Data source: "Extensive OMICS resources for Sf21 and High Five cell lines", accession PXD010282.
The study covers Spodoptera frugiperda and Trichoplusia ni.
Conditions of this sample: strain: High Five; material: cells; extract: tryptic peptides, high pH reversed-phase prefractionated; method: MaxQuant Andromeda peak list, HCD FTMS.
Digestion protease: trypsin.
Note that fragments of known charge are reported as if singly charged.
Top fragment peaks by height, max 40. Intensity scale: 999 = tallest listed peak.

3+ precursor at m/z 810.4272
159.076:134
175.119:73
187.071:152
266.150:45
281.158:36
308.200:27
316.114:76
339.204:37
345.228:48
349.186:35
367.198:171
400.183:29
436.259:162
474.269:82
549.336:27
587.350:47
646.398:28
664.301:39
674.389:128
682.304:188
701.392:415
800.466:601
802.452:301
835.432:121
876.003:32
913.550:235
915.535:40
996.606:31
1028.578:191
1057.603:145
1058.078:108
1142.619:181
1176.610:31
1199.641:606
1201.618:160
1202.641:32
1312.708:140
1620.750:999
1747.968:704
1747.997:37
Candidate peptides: {"DAEPPATPPIQIGNDIVNIEAVR": "99%"}
Modified residues: none
Molecular formula: C106H173N29O36
Error: -0.0 ppm
Explained intensity: 68%
Bond coverage: 14 of 22
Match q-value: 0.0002
Source protein: Actin-related protein 5 (LOC113492746, A0A7E5VD32)
Taxon: Trichoplusia ni
Neutral mass: 2428.260 Da
Marked peaks: 159.076 (a2), 175.119 (y1), 187.071 (b2), 266.150 (int PPA), 308.200 (int PPI), 316.114 (b3), 339.204 (int PIQ), 345.228 (y3), 367.198 (int PPAT), 400.183 (int IGND), 436.259 (int PPIQ), 474.269 (y4), 587.350 (y5), 664.301 (b7-H2O), 682.304 (b7), 701.392 (y6), 800.466 (y7), 913.550 (y8), 1028.578 (y9), 1057.603 (y20++), 1142.619 (y10), 1199.641 (y11), 1312.708 (y12), 1747.968 (y16)